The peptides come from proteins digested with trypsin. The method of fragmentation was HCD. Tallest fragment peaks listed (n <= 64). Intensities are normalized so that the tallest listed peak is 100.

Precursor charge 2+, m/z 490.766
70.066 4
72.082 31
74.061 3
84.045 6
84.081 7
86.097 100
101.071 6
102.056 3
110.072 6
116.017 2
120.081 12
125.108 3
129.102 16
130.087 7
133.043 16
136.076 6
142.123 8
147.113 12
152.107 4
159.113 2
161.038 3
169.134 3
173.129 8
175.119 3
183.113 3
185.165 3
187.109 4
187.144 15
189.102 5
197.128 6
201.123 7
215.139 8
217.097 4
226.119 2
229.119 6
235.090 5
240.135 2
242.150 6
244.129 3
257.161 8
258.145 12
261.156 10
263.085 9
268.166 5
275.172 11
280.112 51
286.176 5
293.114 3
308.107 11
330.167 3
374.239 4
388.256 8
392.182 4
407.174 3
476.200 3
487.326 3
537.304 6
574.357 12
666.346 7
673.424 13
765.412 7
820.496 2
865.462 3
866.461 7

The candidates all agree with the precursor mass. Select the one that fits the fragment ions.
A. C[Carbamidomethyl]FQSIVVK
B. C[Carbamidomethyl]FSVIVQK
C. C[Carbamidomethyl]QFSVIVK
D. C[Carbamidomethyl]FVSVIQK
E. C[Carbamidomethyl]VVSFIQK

Pick D, C[Carbamidomethyl]FVSVIQK.

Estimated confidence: very high
Peaks accounted for: 147.113 = y_1; 275.172 = y_2; 388.256 = y_3; 487.326 = y_4; 574.357 = y_5; 673.424 = y_6; 820.496 = y_7; 308.107 = b_2; 407.174 = b_3; 129.102 = y_1-H2O; 130.087 = y_1-NH3; 257.161 = y_2-H2O; 258.145 = y_2-NH3; 476.200 = b_4-H2O; 133.043 = a_1; 280.112 = a_2; 159.113 = internal-VS-CO; 187.109 = internal-VS; 242.150 = internal-IQ; 268.166 = internal-VSV-H2O; 286.176 = internal-VSV; 72.082 = Imm-V; 84.045 = Imm-Q-NH3; 84.081 = Imm-K-NH3; 86.097 = Imm-L/I; 101.071 = Imm-Q; 120.081 = Imm-F
Likely co-fragmented peptide: LTVEYLNK (2+, m/z 490.28): 215.139 = b_2; 261.156 = y_2; 374.239 = y_3; 537.304 = y_4; 666.346 = y_5; 765.412 = y_6; 866.461 = y_7